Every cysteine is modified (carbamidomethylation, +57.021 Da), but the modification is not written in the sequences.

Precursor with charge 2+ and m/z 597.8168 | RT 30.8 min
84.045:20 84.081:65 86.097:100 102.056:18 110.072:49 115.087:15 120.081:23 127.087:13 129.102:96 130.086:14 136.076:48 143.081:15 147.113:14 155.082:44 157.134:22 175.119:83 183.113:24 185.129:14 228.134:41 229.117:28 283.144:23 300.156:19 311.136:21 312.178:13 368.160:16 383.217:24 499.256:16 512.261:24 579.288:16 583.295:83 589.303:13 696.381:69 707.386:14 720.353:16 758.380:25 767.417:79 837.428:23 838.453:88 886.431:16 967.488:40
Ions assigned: 84.045 = imm(E-H2O), 86.097 = imm(L/I), 102.056 = imm(E), 110.072 = imm(H), 115.087 = internal-AA-CO, 143.081 = internal-AA, 157.134 = internal-AI-CO, 175.119 = y1, 185.129 = internal-AI, 228.134 = b3, 229.117 = internal-VE, 300.156 = internal-AVE, 312.178 = y2, 383.217 = y3, 499.256 = b6, 512.261 = y4, 583.295 = y5, 589.303 = p-NH3++, 696.381 = y6, 767.417 = y7, 838.453 = y8, 967.488 = y9
Candidates:
1) GAVEAAIAEAHR (0.99)
Formula: C50H83N17O17 | Calculated monoisotopic mass: 1193.6153 Da | Precursor error: +3.1 ppm | Intensity explained: 63% | Backbone bonds with an ion: 9 of 11 | Order taken from the database: G1-V3

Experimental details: The sample comes from Streptomyces peucetius subsp. caesius. The peptides result from digestion with trypsin. The measurements used Q Exactive HF as the mass spectrometer and HCD for fragmentation.